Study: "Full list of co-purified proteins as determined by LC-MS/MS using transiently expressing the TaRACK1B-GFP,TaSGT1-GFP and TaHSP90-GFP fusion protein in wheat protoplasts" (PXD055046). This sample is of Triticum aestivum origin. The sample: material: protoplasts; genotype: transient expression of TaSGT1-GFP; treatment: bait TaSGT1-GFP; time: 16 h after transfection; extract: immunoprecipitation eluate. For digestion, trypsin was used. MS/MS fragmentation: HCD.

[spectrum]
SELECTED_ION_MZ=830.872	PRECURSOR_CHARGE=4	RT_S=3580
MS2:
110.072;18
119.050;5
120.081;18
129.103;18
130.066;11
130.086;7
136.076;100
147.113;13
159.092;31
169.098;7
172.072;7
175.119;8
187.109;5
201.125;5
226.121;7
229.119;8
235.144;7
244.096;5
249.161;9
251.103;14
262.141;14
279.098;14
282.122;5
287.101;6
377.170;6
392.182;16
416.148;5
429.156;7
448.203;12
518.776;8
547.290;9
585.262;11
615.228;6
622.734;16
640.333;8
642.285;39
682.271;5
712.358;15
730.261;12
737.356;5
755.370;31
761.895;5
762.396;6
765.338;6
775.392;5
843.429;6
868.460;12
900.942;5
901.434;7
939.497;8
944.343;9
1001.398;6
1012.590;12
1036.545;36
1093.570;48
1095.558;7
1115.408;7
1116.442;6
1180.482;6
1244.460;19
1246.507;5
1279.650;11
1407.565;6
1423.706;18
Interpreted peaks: imm. Y at 136.076; y(11) at 1093.570; y(6) at 642.285; y(10) at 1036.545; y(7) at 755.370; imm. W at 159.092; b(11) at 1244.460; y(1)-H2O at 129.103; y(14) at 1423.706; imm. H at 110.072; b(11)++ at 622.734; internal YID at 392.182; y(14)++ at 712.358; internal DY-CO at 251.103; internal DY at 279.098; y(2) at 262.141; y(1) at 147.113; y(8) at 868.460; b(6) at 730.261; y(4) at 448.203; y(12) at 1279.650; y(5) at 585.262; b(8) at 944.343; y(11)++ at 547.290; y(12)++ at 640.333; internal ID at 229.119; y(10)++ at 518.776; y(9) at 939.497; b(4) at 429.156; y(1)-NH3 at 130.086; internal PA at 169.098; b(10) at 1115.408; internal GN at 172.072; internal GPA at 226.121; b(5) at 615.228; internal DGN at 287.101; y(3) at 377.170; y(16)++ at 843.429; y(15)++ isotope at 762.396; b(7)-CH4SO at 765.338; internal ID-CO at 201.125; b(3) at 282.122; y(7)-H2O at 737.356; internal NE at 244.096; y(17)++ at 900.942; y(15)++ at 761.895
Interpretation: GSHM[Oxidation]WDVDGNEYIDYVGSWGPAIIGHADDK (99%)
Modifications: oxidation on M4 | Elemental formula: C147H206N38O49S | Theoretical neutral mass: 3319.4517 Da | Bond coverage: 23 of 29 | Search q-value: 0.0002 | Neutral mass: 3319.459 Da | Residues the ladder does not order: G1-H3, V7-D8, G9-N10, Y12-I13, G17-S18